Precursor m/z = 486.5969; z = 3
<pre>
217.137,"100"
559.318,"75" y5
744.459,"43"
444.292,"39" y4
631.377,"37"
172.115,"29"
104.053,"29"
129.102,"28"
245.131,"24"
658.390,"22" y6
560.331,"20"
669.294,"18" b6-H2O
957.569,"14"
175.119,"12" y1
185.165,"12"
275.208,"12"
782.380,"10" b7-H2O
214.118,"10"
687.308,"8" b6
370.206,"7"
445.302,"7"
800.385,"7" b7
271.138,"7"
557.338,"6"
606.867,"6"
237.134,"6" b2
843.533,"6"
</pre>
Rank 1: VHSEFSLVDGLVR
Est. probability: 99%
PTMs: none; Calculated mass: 1456.7674 Da; Backbone bonds with an ion: 6 of 12; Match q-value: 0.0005; Observed mass: 1456.769 Da; Residues whose order the peaks leave open: V1-H2, S3-S6, G10-V12

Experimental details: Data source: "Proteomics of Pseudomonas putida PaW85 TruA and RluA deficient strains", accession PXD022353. Origin (species): Pseudomonas putida KT2440. Conditions of this sample: strain: PaW85 (KT2440 isogenic); material: whole cells; genotype: wild type; medium: M9 glucose + casamino acids; time: mid-log phase. Digestion: trypsin. Instrument used: LTQ Orbitrap XL.